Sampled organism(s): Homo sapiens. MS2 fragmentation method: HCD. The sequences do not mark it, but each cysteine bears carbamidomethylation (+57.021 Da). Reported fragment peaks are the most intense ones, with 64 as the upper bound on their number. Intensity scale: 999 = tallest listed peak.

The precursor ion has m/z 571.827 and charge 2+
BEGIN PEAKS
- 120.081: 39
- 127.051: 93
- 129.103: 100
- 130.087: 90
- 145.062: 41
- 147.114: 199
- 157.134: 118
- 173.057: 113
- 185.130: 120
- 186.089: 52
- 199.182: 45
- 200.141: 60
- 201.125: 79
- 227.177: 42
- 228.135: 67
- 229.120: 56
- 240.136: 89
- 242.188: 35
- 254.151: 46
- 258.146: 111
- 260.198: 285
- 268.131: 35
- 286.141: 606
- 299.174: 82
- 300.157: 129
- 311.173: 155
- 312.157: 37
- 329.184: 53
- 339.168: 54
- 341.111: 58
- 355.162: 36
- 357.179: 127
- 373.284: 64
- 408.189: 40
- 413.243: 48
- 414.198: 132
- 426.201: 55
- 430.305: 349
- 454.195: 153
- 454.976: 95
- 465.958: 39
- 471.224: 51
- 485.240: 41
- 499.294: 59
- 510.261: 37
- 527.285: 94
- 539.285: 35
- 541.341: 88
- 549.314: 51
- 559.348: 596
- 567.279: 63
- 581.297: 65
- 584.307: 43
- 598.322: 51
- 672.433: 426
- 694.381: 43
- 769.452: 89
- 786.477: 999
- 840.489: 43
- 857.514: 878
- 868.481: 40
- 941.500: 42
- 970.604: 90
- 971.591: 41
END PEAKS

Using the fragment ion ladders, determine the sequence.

With m/z 571.827 and charge 2+, the precursor has a neutral mass of 1141.639 Da.

y series, C-terminal end first, starting from the mass of water plus a proton (19.018):
y1 147.114: +128.096 = K
y2 260.198: +113.084 = L/I
y3 373.284: +113.086 = L/I
y4 430.305: +57.021 = G
y5 559.348: +129.043 = E
y6 672.433: +113.085 = L/I
y7 786.477: +114.044 = N
y8 857.514: +71.037 = A
y9 970.604: +113.090 = L/I
Difference between MH+ and the last y ion: 172.04 = a gap (could be D + G, in either order)

b series, N-terminal residue first, counted from a proton (1.007):
b2 173.057: +172.050 = a gap (could be D + G, in either order)
b3 286.141: +113.084 = L/I
b4 357.179: +71.038 = A
b5 471.224: +114.045 = N
b6 584.307: +113.083 = L/I

Combined: {172.050}LANLEGLLK. These steps give only the mass of each gap. L = Leu or Ile.

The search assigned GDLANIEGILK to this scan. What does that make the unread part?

172.050 Da is GD, whose residues add up to 172.048.
Total: 1141.634 Da calculated, 1141.639 Da from the precursor.

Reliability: 99%
Assigned peaks: y1 147.114, y2 260.198, y3 373.284, y4 430.305, y5 559.348, y6 672.433, y7 786.477, y8 857.514, y9 970.604, b2 173.057, b3 286.141, b4 357.179, b5 471.224, b6 584.307, y1-H2O 129.103, y1-NH3 130.087, y2-H2O 242.188, y5-H2O 541.341, y7-NH3 769.452, y8-NH3 840.489, b3-H2O 268.131, b4-H2O 339.168, b5-NH3 454.195, b6-NH3 567.279, a2 145.062, a3 258.146, a4 329.184, internal LA-CO 157.134, internal LA 185.130, internal AN 186.089, internal IL-CO 199.182, internal NI-CO 200.141, internal DL-CO 201.125, internal IL 227.177, internal NI 228.135, internal DL 229.120, internal LAN 299.174, internal DLA 300.157, internal IEGI 413.243, internal DLAN 414.198